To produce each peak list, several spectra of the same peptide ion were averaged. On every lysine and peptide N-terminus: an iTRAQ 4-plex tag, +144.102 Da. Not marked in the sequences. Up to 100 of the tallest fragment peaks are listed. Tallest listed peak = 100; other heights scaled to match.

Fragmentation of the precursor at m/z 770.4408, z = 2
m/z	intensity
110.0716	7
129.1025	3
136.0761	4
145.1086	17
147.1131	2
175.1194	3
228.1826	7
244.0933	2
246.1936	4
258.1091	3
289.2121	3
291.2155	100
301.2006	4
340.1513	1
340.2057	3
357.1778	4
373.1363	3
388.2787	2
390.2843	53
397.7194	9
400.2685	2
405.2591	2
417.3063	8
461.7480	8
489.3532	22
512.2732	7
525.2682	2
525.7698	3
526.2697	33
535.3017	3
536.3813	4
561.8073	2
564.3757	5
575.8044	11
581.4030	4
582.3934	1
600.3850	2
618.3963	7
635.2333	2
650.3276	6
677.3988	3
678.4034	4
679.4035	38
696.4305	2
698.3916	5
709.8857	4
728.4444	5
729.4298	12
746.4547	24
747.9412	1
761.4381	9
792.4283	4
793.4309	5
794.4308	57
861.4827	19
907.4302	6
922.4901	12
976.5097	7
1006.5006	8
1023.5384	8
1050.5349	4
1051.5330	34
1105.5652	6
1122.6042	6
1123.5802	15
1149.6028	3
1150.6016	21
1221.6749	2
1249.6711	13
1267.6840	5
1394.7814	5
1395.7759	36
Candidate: KFDDQEVVK
Chance of being right: 0.99
Chemical formula: C61[13C]9H114N15[15N]3O20 | Order not shown by the fragments: none
Peaks accounted for: 291.2155 is y1, 390.2843 is y2, 489.3532 is y3, 618.3963 is y4, 746.4547 is y5, 861.4827 is y6, 976.5097 is y7, 1123.5802 is y8, 417.3063 is b1, 564.3757 is b2, 679.4035 is b3, 794.4308 is b4, 397.7194 is b4^2, 922.4901 is b5, 461.7480 is b5^2, 1051.5330 is b6, 526.2697 is b6^2, 1150.6016 is b7, 575.8044 is b7^2, 1249.6711 is b8, 600.3850 is y4-H2O, 728.4444 is y5-H2O, 729.4298 is y5-NH3, 1105.5652 is y8-H2O, 536.3813 is a2, 1023.5384 is a6, 1122.6042 is a7, 1221.6749 is a8, 761.4381 is prec-H2O^2, 244.0933 is DQ internal, 258.1091 is QE internal, 357.1778 is QEV internal, 373.1363 is DQE internal, 145.1086 is tag ion

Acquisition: Sample origin: Plasmodium falciparum. Peptides were fragmented with HCD.